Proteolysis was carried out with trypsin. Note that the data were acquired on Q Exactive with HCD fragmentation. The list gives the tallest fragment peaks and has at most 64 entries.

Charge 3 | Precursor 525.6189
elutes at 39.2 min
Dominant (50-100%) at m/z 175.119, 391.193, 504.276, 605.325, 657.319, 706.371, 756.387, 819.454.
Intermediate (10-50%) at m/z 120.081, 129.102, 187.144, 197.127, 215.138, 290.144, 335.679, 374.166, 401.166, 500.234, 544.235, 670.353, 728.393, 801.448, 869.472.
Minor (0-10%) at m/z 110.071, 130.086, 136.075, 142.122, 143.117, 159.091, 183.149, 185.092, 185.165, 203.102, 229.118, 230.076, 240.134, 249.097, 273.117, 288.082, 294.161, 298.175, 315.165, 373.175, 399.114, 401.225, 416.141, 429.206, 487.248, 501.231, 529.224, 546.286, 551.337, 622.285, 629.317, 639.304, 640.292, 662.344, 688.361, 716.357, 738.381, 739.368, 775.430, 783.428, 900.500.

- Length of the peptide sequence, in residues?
  Number of residues: 14.

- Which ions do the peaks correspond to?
  175.119: y1 +R
290.144: y2 +D
391.193: y3 +T
504.276: y4 +L
605.325: y5 +T
706.371: y6 +T
819.454: y7 +L
429.206: b4
544.235: b5 +D
657.319: b6 +L
756.387: b7 +V
869.472: b8 +L
273.117: y2-NH3
374.166: y3-NH3
487.248: y4-NH3
294.161: y5-H2O^2
688.361: y6-H2O
801.448: y7-H2O
401.225: y7-H2O^2
240.134: b2-NH3
120.081: b2-H2O^2
639.304: b6-H2O
640.292: b6-NH3
738.381: b7-H2O
739.368: b7-NH3
728.393: a7
185.092: internal TT-H2O
187.144: internal LT-CO
197.127: internal LT-H2O
203.102: internal TT
215.138: internal LT
229.118: internal DL
288.082: internal GDD
401.166: internal GDDL
416.141: internal QGDD

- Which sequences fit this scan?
  KQGDDLVLTTLTDR
Estimated probability: 99%
Close rivals: none in contention

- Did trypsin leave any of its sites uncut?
  The number of missed sites is 1: after K1.

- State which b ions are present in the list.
  b4, b5, b6, b7 and b8.

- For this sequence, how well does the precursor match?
  Against the calculated m/z of 525.6177, the error is +2.4 ppm.